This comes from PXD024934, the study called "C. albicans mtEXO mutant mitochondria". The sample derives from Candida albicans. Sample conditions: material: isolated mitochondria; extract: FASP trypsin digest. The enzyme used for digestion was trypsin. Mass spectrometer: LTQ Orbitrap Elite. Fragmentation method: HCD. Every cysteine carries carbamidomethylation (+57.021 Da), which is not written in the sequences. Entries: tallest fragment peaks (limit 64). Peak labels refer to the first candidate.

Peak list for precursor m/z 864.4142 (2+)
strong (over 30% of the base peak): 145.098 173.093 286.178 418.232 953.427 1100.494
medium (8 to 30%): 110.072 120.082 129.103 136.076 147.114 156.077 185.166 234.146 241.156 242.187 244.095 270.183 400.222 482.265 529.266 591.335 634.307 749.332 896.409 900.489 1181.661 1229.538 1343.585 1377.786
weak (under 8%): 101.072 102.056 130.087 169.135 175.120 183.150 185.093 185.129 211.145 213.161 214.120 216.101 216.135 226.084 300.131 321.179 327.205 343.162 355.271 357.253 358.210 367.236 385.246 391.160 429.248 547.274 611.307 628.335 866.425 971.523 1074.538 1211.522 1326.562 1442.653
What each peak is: {"102.06": "Imm-E", "120.08": "Imm-F", "129.10": "y1-H2O", "130.09": "y1-NH3", "145.10": "a2", "147.11": "y1", "173.09": "b2", "185.09": "int. PS", "185.13": "int. AL", "185.17": "int. LV-CO", "213.16": "int. LV", "214.12": "int. VN", "216.10": "int. NE-CO", "216.14": "y2-H2O", "226.08": "int. NE-H2O", "234.15": "y2", "244.10": "int. NE", "286.18": "b3", "321.18": "y3", "327.21": "int. LVN", "343.16": "int. VNE", "357.25": "a4", "367.24": "b4-H2O", "385.25": "b4", "400.22": "y4-H2O", "418.23": "y4", "482.27": "b5-NH3", "529.27": "y5-H2O", "547.27": "y5", "611.31": "b6-NH3", "628.34": "b6", "634.31": "y6", "749.33": "y7", "896.41": "y8", "953.43": "y9", "1100.49": "y10", "1211.52": "y11-H2O", "1229.54": "y11", "1326.56": "y12-NH3", "1343.59": "y12", "1442.65": "y13"}
Best match: TALVNEFGFDSEPSSK
Estimated probability: 99%
Modifications: none; Theoretical neutral mass: 1726.8050 Da; Error: +5.1 ppm; Matched intensity: 79%; Cleavages seen: 14 of 15; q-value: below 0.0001; Protein: Large ribosomal subunit protein bL27m (MRP7, A0A1D8PRG0); Protein positions: 182-197; Organism: Candida albicans; Measured neutral mass: 1726.814 Da; Residues whose order the peaks leave open: T1-A2